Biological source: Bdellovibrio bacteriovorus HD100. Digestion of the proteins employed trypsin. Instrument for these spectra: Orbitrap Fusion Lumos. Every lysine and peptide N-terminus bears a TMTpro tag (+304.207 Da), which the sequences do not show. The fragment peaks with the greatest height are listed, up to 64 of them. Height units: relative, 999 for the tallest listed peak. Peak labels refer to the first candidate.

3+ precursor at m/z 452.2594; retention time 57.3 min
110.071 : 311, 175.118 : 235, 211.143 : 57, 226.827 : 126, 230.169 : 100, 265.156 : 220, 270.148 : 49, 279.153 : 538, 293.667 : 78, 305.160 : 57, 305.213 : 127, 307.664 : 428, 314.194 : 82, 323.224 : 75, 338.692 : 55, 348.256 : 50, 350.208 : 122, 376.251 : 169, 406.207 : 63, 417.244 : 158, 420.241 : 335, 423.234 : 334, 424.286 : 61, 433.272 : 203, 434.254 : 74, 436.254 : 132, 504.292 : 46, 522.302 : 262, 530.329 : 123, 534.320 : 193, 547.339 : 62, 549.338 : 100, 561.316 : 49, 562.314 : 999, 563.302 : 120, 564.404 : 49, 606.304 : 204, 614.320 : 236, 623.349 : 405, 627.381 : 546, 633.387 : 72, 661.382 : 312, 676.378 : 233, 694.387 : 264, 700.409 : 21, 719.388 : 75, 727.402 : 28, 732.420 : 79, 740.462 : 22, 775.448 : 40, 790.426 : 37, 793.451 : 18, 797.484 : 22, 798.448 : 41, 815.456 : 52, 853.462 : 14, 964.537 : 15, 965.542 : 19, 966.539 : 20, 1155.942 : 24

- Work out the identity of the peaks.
  175.118 -> y1, 423.234 -> y3, 522.302 -> y4, 623.349 -> y5, 694.387 -> y6, 793.451 -> y7, 265.156 -> y7³⁺, 376.251 -> b1, 433.272 -> b2, 562.314 -> b3, 661.382 -> b4, 732.420 -> b5, 305.160 -> y2-NH3, 406.207 -> y3-NH3, 504.292 -> y4-H2O, 676.378 -> y6-H2O, 338.692 -> y6-H2O²⁺, 775.448 -> y7-H2O, 815.456 -> b6-H2O, 348.256 -> a1, 534.320 -> a3, 633.387 -> a4, 305.213 -> cleaved tag

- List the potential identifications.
  1. AGEVATVTFR | near certain
Probable co-eluting peptide: DHGIPILER [z=3] - 417.244 -> y3, 530.329 -> y4, 614.320 -> b3, 627.381 -> y5, 727.402 -> b4, 740.462 -> y6, 797.484 -> y7